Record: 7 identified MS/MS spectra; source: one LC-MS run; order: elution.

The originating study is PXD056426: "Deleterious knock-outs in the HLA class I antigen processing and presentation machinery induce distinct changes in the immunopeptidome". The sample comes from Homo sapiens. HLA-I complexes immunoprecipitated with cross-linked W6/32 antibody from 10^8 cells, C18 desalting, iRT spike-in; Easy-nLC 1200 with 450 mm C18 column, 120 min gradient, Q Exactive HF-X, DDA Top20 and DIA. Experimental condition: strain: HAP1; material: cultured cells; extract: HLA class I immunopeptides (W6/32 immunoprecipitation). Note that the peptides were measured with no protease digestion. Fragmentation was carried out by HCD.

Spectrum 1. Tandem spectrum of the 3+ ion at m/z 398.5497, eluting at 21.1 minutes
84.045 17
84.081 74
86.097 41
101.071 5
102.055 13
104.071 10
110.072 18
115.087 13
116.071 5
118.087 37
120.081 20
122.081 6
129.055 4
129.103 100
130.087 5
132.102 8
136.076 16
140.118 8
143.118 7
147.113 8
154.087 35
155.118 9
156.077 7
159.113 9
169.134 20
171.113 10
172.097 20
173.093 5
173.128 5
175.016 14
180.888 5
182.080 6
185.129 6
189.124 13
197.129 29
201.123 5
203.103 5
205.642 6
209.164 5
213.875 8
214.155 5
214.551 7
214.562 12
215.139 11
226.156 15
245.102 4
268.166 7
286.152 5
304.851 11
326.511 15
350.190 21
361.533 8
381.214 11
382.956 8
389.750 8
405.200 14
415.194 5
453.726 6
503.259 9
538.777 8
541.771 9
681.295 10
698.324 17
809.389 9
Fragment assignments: 118.087 = y1; 189.124 = y2; 286.152 = b2; 415.194 = b3; 681.295 = b5; 809.389 = b6; 405.200 = b6++; 453.726 = b7++; 503.259 = b8++; 538.777 = b9++; 171.113 = y2-H2O; 84.045 = imm(E-H2O); 84.081 = imm(K-NH3); 102.055 = imm(E); 110.072 = imm(H)
Match: REEEHKPVAV
Estimated confidence: 99%
Formula: C51H84N16O17
Monoisotopic mass: 1192.6200 Da
Explained intensity: 29%

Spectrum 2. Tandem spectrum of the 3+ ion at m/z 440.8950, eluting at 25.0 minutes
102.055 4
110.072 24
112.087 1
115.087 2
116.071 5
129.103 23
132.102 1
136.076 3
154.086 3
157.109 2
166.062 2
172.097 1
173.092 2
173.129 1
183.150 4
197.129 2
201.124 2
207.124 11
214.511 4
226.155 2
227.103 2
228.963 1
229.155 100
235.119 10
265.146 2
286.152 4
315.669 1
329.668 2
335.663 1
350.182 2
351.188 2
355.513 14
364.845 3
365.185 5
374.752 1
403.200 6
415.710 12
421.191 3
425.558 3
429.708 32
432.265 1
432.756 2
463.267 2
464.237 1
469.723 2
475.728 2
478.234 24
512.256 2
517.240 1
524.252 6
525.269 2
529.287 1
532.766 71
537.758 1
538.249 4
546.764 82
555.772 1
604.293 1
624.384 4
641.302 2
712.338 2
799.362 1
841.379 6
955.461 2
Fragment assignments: 132.102 = y1; 229.155 = y2; 463.267 = y4; 286.152 = b2; 529.287 = b4; 265.146 = b4++; 329.668 = b5++; 365.185 = b6++; 429.708 = b7++; 955.461 = b8; 478.234 = b8++; 546.764 = b9++; 512.256 = b4-NH3; 641.302 = b5-NH3; 712.338 = b6-NH3; 841.379 = b7-NH3; 421.191 = b7-NH3++; 469.723 = b8-NH3++; 537.758 = b9-H2O++; 538.249 = b9-NH3++; 207.124 = int. PH-CO; 227.103 = int. EP; 235.119 = int. PH; 102.055 = imm(E); 110.072 = imm(H); 112.087 = imm(R-NH3)
Match: RESREAEPHPL
Estimated confidence: 99%
Formula: C55H89N19O19
Monoisotopic mass: 1319.6582 Da
Explained intensity: 62%

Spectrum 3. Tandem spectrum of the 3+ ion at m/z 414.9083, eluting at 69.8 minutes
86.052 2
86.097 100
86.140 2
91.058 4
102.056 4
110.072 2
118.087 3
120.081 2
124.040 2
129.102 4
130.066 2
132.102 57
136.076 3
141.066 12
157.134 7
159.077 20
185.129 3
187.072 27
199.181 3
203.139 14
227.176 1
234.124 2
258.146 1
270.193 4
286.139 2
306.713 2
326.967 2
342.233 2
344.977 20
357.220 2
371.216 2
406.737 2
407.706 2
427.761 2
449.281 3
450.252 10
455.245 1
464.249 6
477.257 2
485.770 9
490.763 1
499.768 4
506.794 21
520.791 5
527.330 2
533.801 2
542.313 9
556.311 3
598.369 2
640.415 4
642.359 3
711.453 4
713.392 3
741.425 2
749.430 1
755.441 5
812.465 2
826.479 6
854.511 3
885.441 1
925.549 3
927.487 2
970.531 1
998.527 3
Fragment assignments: 132.102 = y1; 203.139 = y2; 187.072 = b2; 286.139 = b3; 407.706 = b7++; 927.487 = b8; 464.249 = b8++; 520.791 = b9++; 556.311 = b10++; 185.129 = y2-H2O; 455.245 = b8-H2O++; 159.077 = a2; 258.146 = a3; 199.181 = int. LI-CO; 227.176 = int. LI; 527.330 = int. KREL; 86.097 = imm(L/I); 102.056 = imm(E)
Match: GEVDKRELIAL
Estimated confidence: 99%
Formula: C54H95N15O18
Monoisotopic mass: 1241.6980 Da
Explained intensity: 57%

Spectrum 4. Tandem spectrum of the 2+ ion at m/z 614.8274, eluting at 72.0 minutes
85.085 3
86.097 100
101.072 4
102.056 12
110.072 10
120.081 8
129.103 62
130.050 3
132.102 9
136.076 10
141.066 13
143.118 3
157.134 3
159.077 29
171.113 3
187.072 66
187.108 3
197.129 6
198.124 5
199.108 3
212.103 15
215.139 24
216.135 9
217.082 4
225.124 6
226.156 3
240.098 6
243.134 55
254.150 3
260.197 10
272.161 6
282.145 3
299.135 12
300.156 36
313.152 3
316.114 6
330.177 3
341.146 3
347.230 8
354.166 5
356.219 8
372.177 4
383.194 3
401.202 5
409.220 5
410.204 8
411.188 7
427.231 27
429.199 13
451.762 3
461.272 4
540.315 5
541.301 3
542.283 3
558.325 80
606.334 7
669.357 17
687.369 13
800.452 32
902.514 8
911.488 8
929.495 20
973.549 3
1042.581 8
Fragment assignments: 132.102 = y1; 260.197 = y2; 347.230 = y3; 461.272 = y4; 558.325 = y5; 687.369 = y6; 800.452 = y7; 929.495 = y8; 1042.581 = y9; 187.072 = b2; 300.156 = b3; 429.199 = b4; 542.283 = b5; 540.315 = y5-H2O; 541.301 = y5-NH3; 669.357 = y6-H2O; 911.488 = y8-H2O; 282.145 = b3-H2O; 411.188 = b4-H2O; 159.077 = a2; 272.161 = a3; 401.202 = a4; 198.124 = int. SK-H2O; 212.103 = int. PN; 215.139 = int. EL-CO; 216.135 = int. SK; 225.124 = int. EL-H2O; 243.134 = int. EL; 299.135 = int. PNS; 330.177 = int. NSK; 341.146 = int. EPN; 354.166 = int. ELE-H2O; 356.219 = int. LEL; 372.177 = int. ELE; 427.231 = int. PNSK; 86.097 = imm(L/I); 102.056 = imm(E)
Match: GELELEPNSKL
Estimated confidence: 99%
Formula: C53H89N13O20
Monoisotopic mass: 1227.6347 Da
Explained intensity: 77%

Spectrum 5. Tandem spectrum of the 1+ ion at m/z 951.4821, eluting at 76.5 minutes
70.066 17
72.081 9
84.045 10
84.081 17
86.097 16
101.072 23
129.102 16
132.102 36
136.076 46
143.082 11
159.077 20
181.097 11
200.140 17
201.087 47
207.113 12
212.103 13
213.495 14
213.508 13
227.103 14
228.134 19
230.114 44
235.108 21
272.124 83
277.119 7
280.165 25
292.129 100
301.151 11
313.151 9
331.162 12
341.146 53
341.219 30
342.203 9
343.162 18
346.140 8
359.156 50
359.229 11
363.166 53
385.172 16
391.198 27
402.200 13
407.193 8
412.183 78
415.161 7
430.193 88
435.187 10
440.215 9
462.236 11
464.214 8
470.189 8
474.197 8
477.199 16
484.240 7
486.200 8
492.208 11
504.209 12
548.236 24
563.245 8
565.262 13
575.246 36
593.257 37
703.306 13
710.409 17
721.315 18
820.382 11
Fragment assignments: 132.102 = y1; 359.229 = y3; 159.077 = b2; 230.114 = b3; 359.156 = b4; 430.193 = b5; 593.257 = b6; 721.315 = b7; 820.382 = b8; 341.219 = y3-H2O; 341.146 = b4-H2O; 412.183 = b5-H2O; 575.246 = b6-H2O; 703.306 = b7-H2O; 331.162 = a4; 402.200 = a5; 565.262 = a6; 272.124 = int. AAE; 343.162 = int. AAEA; 363.166 = int. AYQ; 391.198 = int. YQV; 435.187 = int. AEAY; 462.236 = int. AYQV; 492.208 = int. EAYQ; 72.081 = imm(V); 84.045 = imm(E-H2O); 86.097 = imm(L/I); 101.072 = imm(Q); 136.076 = imm(Y)
Match: SAAEAYQVL
Estimated confidence: 99%
Formula: C42H66N10O15
Monoisotopic mass: 950.4709 Da
Explained intensity: 61%

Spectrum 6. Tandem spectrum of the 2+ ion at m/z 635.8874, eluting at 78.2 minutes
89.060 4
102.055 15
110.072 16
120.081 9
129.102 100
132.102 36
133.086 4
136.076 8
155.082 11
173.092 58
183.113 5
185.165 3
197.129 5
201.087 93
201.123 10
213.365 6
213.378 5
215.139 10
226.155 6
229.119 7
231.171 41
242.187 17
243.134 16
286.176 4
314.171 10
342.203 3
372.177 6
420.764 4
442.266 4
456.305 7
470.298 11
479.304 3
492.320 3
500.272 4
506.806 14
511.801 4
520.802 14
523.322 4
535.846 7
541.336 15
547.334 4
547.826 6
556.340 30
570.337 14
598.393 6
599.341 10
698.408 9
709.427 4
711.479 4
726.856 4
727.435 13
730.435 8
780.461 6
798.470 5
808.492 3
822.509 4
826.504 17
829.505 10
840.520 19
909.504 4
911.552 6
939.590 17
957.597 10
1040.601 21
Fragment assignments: 132.102 = y1; 231.171 = y2; 730.435 = y6; 829.505 = y7; 957.597 = y8; 479.304 = y8++; 535.846 = y9++; 201.087 = b2; 314.171 = b3; 442.266 = b4; 541.336 = b5; 798.470 = b7; 911.552 = b8; 1040.601 = b9; 520.802 = b9++; 570.337 = b10++; 342.203 = y3-H2O; 939.590 = y8-H2O; 470.298 = y8-H2O++; 523.322 = b5-H2O; 780.461 = b7-H2O; 511.801 = b9-H2O++; 173.092 = a2; 286.176 = a3; 201.123 = int. EV-CO; 215.139 = int. EI-CO; 229.119 = int. EV; 242.187 = int. IK; 243.134 = int. EI; 372.177 = int. ELE; 500.272 = int. KELE; 102.055 = imm(E)
Match: AEIKVKELEVL
Estimated confidence: 99%
Formula: C58H103N13O18
Monoisotopic mass: 1269.7544 Da
Explained intensity: 59%

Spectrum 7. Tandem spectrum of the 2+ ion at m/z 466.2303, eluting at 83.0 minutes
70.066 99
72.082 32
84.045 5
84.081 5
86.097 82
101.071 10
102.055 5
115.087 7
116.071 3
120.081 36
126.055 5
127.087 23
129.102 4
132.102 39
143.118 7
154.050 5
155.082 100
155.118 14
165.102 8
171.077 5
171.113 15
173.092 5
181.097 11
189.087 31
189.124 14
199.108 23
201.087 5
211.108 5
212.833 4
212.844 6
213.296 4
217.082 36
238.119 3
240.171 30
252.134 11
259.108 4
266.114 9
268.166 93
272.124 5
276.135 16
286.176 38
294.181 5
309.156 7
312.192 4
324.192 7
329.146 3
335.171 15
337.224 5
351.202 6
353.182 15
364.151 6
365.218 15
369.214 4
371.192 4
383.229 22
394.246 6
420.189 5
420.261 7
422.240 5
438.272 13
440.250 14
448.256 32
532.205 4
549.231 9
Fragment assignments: 132.102 = y1; 189.124 = y2; 286.176 = y3; 383.229 = y4; 440.250 = y5; 217.082 = b2; 364.151 = b3; 549.231 = b5; 171.113 = y2-H2O; 268.166 = y3-H2O; 365.218 = y4-H2O; 532.205 = b5-NH3; 189.087 = a2; 252.134 = int. GPP; 309.156 = int. GPPG; 70.066 = imm(P); 84.045 = imm(E-H2O); 86.097 = imm(L/I); 101.071 = imm(Q); 102.055 = imm(E); 120.081 = imm(F)
Match: SEFQGPPGL
Estimated confidence: 99%
Formula: C42H62N10O14
Monoisotopic mass: 930.4447 Da
Explained intensity: 55%